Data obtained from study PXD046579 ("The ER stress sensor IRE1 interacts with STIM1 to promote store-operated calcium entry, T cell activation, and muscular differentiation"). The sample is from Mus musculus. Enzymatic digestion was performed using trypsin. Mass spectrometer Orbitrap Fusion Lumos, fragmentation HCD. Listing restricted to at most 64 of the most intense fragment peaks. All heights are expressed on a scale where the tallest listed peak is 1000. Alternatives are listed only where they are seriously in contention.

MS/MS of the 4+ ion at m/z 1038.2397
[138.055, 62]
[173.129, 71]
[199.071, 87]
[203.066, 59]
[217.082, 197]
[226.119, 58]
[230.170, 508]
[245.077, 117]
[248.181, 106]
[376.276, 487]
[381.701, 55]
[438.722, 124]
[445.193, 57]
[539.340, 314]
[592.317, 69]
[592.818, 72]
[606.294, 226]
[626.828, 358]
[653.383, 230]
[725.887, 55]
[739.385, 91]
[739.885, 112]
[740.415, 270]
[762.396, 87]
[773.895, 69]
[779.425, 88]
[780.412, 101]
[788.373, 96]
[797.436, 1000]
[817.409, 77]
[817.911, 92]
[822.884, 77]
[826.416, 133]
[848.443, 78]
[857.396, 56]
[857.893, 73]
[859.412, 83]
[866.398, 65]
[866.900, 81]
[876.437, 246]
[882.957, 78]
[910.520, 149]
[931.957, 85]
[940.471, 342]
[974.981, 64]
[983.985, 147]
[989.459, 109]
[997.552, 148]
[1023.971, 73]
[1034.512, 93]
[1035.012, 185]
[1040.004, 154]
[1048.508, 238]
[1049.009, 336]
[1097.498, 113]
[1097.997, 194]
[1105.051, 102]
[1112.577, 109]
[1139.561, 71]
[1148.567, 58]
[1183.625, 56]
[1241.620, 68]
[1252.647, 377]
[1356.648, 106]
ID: (+229.16)-SSSDRNPPLS(+79.97)PQSSIDSELSASELDEDSIGSNYK(+229.16) (99%)
Chemical formula: C164[13C]8H276N43[15N]2O71P
Theoretical neutral mass: 4148.9316 Da
Intensity explained: 87%
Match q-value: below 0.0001
Source protein: SLAIN motif-containing protein 2 (Slain2, Q8CI08)
Location: 239-272
Order not shown by the fragments: S1-D4, P7-L9, S10-Q12, S13-D16, S17-E18, L19-L24
Interpreted peaks: int SE-H2O (199.071); int SD (203.066); int SE (217.082); int PQ (226.119); tag ion (230.170); int DE (245.077); y1 (376.276); b5 2+ (381.701); b6 2+ (438.722); int IDSE (445.193); y2 (539.340); b9 2+ (592.317); b9 2+ isotope (592.818); b4 (606.294); b10-H3PO4 2+ (626.828); y3 (653.383); b12-H3PO4 2+ (739.385); b12-H3PO4 2+ isotope (739.885); y4 (740.415); b5 (762.396); y5-H2O (779.425); y5-NH3 (780.412); b12 2+ (788.373); y5 (797.436); b13-H2O 2+ (822.884); b14-H3PO4 2+ (826.416); a6 (848.443); b6-NH3 (859.412); b14-H2O 2+ (866.398); b14-H2O 2+ isotope (866.900); b6 (876.437); b15-H3PO4 2+ (882.957); y6 (910.520); b16-H3PO4 2+ (940.471); b17-H3PO4 2+ (983.985); b16 2+ (989.459); y7 (997.552); b17-H2O 2+ (1023.971); b18-H3PO4 2+ (1048.508); b18-H3PO4 2+ isotope (1049.009); b18 2+ (1097.498); b18 2+ isotope (1097.997); b19-H3PO4 2+ (1105.051); y8 (1112.577); b20-H3PO4 2+ (1148.567); b9 (1183.625); y9 (1241.620); b10-H3PO4 (1252.647); y10 (1356.648)